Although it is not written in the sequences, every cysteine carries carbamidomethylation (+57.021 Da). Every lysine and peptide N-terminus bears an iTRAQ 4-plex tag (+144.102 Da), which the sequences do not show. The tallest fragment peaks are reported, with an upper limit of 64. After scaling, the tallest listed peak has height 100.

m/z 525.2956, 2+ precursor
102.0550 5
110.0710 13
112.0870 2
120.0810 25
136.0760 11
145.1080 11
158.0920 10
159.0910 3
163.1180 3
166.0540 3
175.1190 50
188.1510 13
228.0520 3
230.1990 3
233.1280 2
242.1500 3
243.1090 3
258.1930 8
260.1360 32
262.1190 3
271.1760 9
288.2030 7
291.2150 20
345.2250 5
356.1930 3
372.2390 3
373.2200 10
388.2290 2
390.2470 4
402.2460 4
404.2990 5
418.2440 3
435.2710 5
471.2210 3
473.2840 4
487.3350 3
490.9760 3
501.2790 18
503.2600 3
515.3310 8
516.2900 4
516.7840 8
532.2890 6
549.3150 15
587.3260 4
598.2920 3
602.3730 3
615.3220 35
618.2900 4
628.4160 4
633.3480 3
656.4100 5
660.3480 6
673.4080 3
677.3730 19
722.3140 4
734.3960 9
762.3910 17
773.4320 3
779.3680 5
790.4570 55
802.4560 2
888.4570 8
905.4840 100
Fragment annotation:
m/z 175.1190: y1 +R
m/z 288.2030: y2 +L
m/z 435.2710: y3 +F
m/z 549.3150: y4 +N
m/z 677.3730: y5 +Q
m/z 790.4570: y6 +L
m/z 260.1360: b1 +D
m/z 373.2200: b2 +L
m/z 501.2790: b3 +Q
m/z 615.3220: b4 +N
m/z 762.3910: b5 +F
m/z 158.0920: y1-NH3
m/z 271.1760: y2-NH3
m/z 418.2440: y3-NH3
m/z 532.2890: y4-NH3
m/z 660.3480: y5-NH3
m/z 773.4320: y6-NH3
m/z 598.2920: b4-NH3
m/z 345.2250: a2
m/z 473.2840: a3
m/z 587.3260: a4
m/z 734.3960: a5
m/z 516.2900: p-H2O^2+
m/z 516.7840: p-NH3^2+
m/z 242.1500: internal-LQ
m/z 243.1090: internal-QN
m/z 262.1190: internal-NF
m/z 356.1930: internal-LQN
m/z 503.2600: internal-LQNF
m/z 112.0870: immonium R-NH3
m/z 120.0810: immonium F
m/z 145.1080: tag ion
Assignment: DLQNFLR (99%)
Formula: C44[13C]3H76N13[15N]O13 | Calculated monoisotopic mass: 1048.5787 Da | Intensity explained: 60% | Bonds covered: 6 of 6 | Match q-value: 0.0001

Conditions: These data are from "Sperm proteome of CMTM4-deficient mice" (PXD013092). Organism: Mus musculus. Recorded for this sample: material: sperm; itraq mix: Cmtm4 knockout and wild type. Proteins were digested with trypsin. The mass spectrometer used for acquisition was Q Exactive.